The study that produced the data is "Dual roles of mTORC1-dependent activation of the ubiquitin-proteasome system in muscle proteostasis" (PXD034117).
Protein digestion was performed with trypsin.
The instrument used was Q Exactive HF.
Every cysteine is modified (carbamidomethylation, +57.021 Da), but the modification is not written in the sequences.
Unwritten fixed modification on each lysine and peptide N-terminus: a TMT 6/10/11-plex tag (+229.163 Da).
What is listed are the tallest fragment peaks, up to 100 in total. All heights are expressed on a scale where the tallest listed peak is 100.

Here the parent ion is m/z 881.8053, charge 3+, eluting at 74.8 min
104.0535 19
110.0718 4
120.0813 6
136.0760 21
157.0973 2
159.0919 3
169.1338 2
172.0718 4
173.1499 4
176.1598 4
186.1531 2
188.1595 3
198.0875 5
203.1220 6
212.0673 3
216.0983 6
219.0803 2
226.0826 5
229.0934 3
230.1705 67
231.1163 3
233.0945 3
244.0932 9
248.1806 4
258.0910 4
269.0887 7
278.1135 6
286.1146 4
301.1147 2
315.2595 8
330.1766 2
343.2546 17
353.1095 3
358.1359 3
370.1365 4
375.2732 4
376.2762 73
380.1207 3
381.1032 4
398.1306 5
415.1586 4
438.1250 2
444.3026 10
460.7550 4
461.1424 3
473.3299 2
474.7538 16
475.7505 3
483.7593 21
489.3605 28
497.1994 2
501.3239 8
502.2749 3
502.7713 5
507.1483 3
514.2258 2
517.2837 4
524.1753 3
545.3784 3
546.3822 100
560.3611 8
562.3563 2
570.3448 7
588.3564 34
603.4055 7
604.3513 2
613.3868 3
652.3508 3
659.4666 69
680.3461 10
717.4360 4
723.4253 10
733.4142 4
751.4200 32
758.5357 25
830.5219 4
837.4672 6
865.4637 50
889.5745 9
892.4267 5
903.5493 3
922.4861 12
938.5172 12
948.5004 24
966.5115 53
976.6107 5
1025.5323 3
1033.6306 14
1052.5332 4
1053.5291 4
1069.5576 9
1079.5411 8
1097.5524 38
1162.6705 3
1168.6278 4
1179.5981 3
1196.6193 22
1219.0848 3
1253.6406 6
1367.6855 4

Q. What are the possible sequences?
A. {"LTGSYNTMVGNNEGSMVLGLK": "very high, 99%"}

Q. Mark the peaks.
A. 104.0535: immonium M, 136.0760: immonium Y, 157.0973: VG internal, 172.0718: GN internal, 198.0875: NT-H2O internal, 203.1220: MV-CO internal, 216.0983: NT internal, 219.0803: SM internal, 226.0826: NE-H2O internal, 229.0934: NN internal, 230.1705: intact tag, 231.1163: MV internal, 233.0945: TM internal, 244.0932: NE internal, 278.1135: YN internal, 286.1146: GNN internal, 301.1147: NEG internal, 315.2595: a1, 343.2546: b1, 358.1359: NNE internal, 376.2762: y1, 415.1586: GNNE internal, 444.3026: b2, 473.3299: a3, 489.3605: y2, 501.3239: b3, 546.3822: y3, 560.3611: a4, 570.3448: b4-H2O, 588.3564: b4, 659.4666: y4, 723.4253: a5, 733.4142: b5-H2O, 751.4200: b5, 758.5357: y5, 837.4672: a6, 865.4637: b6, 889.5745: y6, 938.5172: a7, 948.5004: b7-H2O, 966.5115: b7, 976.6107: y7, 1033.6306: y8, 1069.5576: a8, 1079.5411: b8-H2O, 1097.5524: b8, 1162.6705: y9, 1168.6278: a9, 1179.5981: b9-NH3, 1196.6193: b9, 1253.6406: b10, 1367.6855: b11

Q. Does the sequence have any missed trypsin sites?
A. Zero.

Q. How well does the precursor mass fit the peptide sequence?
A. Since the calculated m/z is 881.8011, the error works out to +4.8 ppm.

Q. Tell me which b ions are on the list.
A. b1, b2, b3, b4, b5, b6, b7, b8, b9, b10 and b11.

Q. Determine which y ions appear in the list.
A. y1, y2, y3, y4, y5, y6, y7, y8 and y9.